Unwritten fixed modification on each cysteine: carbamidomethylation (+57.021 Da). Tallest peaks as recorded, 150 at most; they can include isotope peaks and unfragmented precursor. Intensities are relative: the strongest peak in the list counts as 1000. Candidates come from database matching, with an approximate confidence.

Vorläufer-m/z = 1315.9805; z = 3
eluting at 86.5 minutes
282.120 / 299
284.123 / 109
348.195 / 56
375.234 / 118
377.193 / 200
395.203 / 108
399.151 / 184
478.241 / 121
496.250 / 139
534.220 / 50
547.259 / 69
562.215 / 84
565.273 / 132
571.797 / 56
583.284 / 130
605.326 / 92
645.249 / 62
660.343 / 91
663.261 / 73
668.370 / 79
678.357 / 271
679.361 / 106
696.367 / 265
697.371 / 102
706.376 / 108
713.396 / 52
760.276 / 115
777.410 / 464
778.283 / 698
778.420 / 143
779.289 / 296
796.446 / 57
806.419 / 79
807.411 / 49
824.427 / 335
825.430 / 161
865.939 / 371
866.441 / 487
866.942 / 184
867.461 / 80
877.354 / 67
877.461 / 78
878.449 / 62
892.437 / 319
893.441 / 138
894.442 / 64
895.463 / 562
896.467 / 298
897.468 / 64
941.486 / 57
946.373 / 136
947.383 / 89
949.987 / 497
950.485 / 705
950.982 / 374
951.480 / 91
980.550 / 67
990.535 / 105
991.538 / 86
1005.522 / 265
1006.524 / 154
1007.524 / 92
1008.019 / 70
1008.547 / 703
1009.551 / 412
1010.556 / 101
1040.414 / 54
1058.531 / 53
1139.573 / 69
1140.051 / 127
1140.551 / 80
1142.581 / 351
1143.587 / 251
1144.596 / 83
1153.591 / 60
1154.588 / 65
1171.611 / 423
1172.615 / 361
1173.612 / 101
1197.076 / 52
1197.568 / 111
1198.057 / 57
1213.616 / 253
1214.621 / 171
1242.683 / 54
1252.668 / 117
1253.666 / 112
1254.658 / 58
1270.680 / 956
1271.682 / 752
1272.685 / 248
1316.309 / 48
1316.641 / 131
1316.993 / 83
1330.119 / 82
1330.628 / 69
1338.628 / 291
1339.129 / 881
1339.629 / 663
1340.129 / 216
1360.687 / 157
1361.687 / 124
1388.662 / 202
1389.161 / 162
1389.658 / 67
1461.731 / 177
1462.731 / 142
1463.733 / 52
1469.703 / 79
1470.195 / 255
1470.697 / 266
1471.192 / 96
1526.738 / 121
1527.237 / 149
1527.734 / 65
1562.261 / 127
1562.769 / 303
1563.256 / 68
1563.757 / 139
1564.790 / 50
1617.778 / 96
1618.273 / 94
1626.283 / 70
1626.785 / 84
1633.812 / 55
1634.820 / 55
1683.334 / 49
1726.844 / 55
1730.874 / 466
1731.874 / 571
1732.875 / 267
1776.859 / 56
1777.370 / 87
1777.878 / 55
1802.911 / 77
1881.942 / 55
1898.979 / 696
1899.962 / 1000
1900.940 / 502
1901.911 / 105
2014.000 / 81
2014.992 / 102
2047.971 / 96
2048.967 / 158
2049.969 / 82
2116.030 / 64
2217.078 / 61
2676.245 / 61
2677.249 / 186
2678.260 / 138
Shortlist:
1) GHSITSLQAIYVPADDYTDPAPATTFAHLDATTELSR - 99%
Modified residues: none
Calculated monoisotopic mass: 3944.9068 Da
Error: +3.2 ppm
Precursor neutral mass: 3944.920 Da
Residues the ladder does not order: G1-S3, P13-D15, D16-T18, P20-A21, T33-E34, L35-R37
Ions assigned: 282.12 b3, 284.12 int. PAD, 348.20 int. AIY, 375.23 y3, 377.19 b4-H2O, 395.20 b4, 399.15 int. PADD, 478.24 b5-H2O, 496.25 b5, 562.22 int. PADDY, 565.27 b6-H2O, 571.80 y10(2+), 583.28 b6, 605.33 y5, 663.26 int. PADDYT, 668.37 a7, 678.36 b7-H2O, 679.36 b7-H2O 13C, 696.37 b7, 697.37 b7 13C, 706.38 y6, 777.41 y7, 778.42 y7 13C, 806.42 b8-H2O, 824.43 b8, 825.43 b8 13C, 865.94 y16(2+), 866.44 y16(2+) 13C, 866.94 y16(2+) 13C2, 877.46 b9-H2O, 892.44 y8, 893.44 y8 13C, 894.44 y8 13C2, 895.46 b9, 896.47 b9 13C, 897.47 b9 13C2, 949.99 y18(2+), 950.49 y18(2+) 13C, 950.98 y18(2+) 13C2, 951.48 y18(2+) 13C3, 980.55 a10, 990.54 b10-H2O, 991.54 b10-H2O 13C, 1005.52 y9, 1006.52 y9 13C, 1007.52 y9 13C2, 1008.55 b10, 1009.55 b10 13C, 1010.56 b10 13C2, 1142.58 y10, 1143.59 y10 13C, 1144.60 y10 13C2, 1153.59 b11-H2O, 1154.59 b11-NH3, 1171.61 b11, 1172.62 b11 13C, 1173.61 b11 13C2, 1197.08 y22(2+), 1197.57 y22(2+) 13C, 1213.62 y11, 1214.62 y11 13C, 1242.68 a12, 1252.67 b12-H2O, 1253.67 b12-H2O 13C, 1254.66 b12-H2O 13C2, 1270.68 b12, 1271.68 b12 13C, 1272.69 b12 13C2, 1330.12 y25-NH3(2+), 1330.63 y25-NH3(2+) 13C, 1338.63 y25(2+), 1339.13 y25(2+) 13C, 1339.63 y25(2+) 13C2, 1340.13 y25(2+) 13C3, 1360.69 y12, 1361.69 y12 13C, 1461.73 y13, 1462.73 y13 13C, 1463.73 y13 13C2, 1469.70 y27(2+), 1470.20 y27(2+) 13C, 1470.70 y27(2+) 13C2, 1471.19 y27(2+) 13C3, 1562.77 y14, 1633.81 y15, 1634.82 y15 13C, 1730.87 y16, 1731.87 y16 13C, 1732.88 y16 13C2, 1881.94 y18-NH3, 1898.98 y18, 2014.00 y19, 2014.99 y19 13C, 2047.97 b19, 2048.97 b19 13C, 2049.97 b19 13C2, 2676.25 y25, 2677.25 y25 13C, 2678.26 y25 13C2

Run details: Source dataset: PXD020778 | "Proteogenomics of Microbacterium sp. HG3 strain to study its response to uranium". The material is from Microbacterium sp. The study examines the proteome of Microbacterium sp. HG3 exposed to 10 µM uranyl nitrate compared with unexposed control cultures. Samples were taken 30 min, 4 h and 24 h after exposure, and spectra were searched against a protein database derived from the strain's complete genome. Sample conditions: strain: HG3. Digestion protease: trypsin. Spectra were acquired on Q Exactive HF.